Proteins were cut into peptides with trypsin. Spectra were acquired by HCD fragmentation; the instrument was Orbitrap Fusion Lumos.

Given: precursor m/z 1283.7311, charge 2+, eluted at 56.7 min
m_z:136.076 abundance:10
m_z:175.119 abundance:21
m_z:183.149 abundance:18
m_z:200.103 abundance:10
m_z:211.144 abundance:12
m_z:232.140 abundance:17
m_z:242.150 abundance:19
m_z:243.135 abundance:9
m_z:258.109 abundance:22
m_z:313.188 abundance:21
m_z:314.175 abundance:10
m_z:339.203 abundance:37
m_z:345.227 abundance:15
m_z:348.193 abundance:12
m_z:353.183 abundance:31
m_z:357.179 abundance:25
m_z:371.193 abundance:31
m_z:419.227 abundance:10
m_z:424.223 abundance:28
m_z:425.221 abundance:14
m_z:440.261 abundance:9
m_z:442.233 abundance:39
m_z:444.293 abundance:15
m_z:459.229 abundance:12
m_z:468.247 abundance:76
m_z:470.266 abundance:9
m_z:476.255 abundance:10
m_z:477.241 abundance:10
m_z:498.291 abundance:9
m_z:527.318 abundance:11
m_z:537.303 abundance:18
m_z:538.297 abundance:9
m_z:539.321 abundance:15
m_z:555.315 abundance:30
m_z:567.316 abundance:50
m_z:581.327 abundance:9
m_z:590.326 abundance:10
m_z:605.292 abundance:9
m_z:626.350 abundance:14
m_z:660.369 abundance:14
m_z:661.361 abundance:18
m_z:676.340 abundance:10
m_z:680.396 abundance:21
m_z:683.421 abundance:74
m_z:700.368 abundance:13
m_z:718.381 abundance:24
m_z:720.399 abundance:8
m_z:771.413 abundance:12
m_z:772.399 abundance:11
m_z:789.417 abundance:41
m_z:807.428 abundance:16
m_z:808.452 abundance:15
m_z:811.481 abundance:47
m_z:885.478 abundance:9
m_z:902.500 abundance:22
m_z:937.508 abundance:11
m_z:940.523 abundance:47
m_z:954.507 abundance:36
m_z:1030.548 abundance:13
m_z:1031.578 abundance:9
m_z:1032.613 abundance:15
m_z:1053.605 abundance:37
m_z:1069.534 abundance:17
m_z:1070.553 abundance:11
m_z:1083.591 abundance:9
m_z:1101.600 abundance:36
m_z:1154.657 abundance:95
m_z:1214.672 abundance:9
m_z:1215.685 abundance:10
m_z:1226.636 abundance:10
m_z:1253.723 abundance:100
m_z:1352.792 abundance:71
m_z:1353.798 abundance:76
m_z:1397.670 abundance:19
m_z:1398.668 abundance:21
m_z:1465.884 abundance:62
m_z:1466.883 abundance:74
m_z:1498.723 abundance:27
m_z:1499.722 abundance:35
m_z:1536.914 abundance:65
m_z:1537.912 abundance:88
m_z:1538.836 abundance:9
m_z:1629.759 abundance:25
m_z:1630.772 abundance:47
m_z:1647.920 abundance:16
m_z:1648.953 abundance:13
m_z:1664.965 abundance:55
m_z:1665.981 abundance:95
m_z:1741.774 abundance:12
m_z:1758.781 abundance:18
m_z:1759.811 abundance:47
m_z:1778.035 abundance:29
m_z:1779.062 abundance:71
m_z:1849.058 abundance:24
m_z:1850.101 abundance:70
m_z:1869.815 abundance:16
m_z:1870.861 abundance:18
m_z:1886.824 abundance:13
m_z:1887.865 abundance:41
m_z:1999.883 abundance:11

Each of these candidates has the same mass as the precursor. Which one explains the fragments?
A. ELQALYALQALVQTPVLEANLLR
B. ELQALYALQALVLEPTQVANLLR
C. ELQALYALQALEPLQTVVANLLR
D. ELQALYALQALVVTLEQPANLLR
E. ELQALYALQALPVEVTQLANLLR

Choice D (ELQALYALQALVVTLEQPANLLR). For the b and y ions, the match counts are 18 for A, 18 for B, 17 for C, 22 for D and 17 for E.

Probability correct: 99%
Peak labels:
  1253.723 y11
  1154.657 y10
  1665.981 y15 isotope
  1537.912 y14 isotope
  468.247 internal-LEQP
  1353.798 y12 isotope
  1466.883 y13 isotope
  683.421 y6
  1352.792 y12
  1536.914 y14
  1465.884 y13
  1664.965 y15
  811.481 y7
  940.523 y8
  789.417 b7
  442.233 b4
  1053.605 y9
  1101.600 b10
  353.183 b3-H2O
  371.193 b3
  555.315 b5
  1778.035 y16
  424.223 b4-H2O
  718.381 b6
  902.500 b8
  258.109 internal-EQ
  313.188 internal-LQA
  175.119 y1
  242.150 internal-LQ
  537.303 b5-H2O
  700.368 b6-H2O
  1030.548 b9
  348.193 internal-ALY
  771.413 b7-H2O
  527.318 a5
  772.399 b7-NH3
  136.076 immonium Y
  1215.685 b11 isotope
  476.255 internal-QALY
  419.227 internal-ALYA
  200.103 internal-QA
  1083.591 b10-H2O
  243.135 b2
  885.478 b8-NH3
  1214.672 b11